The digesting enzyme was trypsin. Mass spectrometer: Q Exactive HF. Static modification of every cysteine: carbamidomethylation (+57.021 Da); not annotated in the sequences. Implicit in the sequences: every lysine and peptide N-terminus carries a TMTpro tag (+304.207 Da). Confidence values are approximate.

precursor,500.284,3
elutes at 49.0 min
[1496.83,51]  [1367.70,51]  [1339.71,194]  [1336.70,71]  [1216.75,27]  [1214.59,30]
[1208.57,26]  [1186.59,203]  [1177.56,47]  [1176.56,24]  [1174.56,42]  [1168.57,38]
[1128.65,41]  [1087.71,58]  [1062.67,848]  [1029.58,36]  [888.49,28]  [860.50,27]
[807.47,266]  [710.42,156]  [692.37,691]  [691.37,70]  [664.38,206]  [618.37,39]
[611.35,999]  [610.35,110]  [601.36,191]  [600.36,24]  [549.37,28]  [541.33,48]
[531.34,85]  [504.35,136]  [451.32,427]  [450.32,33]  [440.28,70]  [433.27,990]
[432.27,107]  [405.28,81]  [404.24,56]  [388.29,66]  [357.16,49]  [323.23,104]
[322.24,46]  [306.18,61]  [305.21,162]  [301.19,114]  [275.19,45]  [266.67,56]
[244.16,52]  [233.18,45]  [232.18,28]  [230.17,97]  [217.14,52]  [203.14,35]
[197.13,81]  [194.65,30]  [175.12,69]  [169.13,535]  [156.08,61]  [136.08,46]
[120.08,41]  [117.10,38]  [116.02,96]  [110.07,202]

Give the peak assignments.
451.32 is y1; 611.35 is y2; 306.18 is y2^2; 710.42 is y3; 807.47 is y4; 404.24 is y4^2; 433.27 is b1; 692.37 is b3; 888.49 is b5; 405.28 is a1; 504.35 is a2; 664.38 is a3; 860.50 is a5; 169.13 is internal PV-CO; 197.13 is internal PV; 357.16 is internal VCP; 305.21 is tag ion

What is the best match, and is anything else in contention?
QVCPVCK, very high

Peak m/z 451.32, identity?
m/z 451.32 is y1: the last residue (K), charge 1+.

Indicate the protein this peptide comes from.
E3 ubiquitin-protein ligase RNF185 (Rnf185, Q568Y3), residues 74 to 80.